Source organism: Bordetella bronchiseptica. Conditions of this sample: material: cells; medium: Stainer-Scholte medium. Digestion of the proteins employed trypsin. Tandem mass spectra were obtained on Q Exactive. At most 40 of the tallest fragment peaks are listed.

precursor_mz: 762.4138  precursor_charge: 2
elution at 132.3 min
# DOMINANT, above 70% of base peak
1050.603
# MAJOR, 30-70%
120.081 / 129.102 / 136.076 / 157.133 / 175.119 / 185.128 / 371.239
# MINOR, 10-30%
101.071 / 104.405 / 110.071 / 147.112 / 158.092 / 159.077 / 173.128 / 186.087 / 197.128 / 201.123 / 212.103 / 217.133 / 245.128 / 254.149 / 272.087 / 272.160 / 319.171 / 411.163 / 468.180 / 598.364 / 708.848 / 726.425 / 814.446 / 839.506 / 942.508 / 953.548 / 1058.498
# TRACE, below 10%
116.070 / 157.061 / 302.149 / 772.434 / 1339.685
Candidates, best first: {"LASSDPNLQNIPVR": "near certain"}
PTMs: none
Calculated monoisotopic mass: 1522.8104 Da
Error: +1.8 ppm
Share of listed intensity explained: 56%
Bond coverage: 9 of 13
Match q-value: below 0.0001
Source protein: DNA polymerase I (polA, A0ABR4REW5)
Precursor neutral mass: 1522.813 Da
Order not shown by the fragments: L1-A2, S4-D5, N10-I11, P12-V13
Peak annotations: 101.071 [immonium Q] | 157.133 [a2] | 158.092 [y1-NH3] | 159.077 [int. AS] | 175.119 [y1] | 185.128 [b2] | 197.128 [int. PV] | 212.103 [int. PN] | 254.149 [b3-H2O] | 272.160 [b3] | 371.239 [y3] | 598.364 [y5] | 726.425 [y6] | 839.506 [y7] | 953.548 [y8] | 1050.603 [y9] | 1339.685 [y12]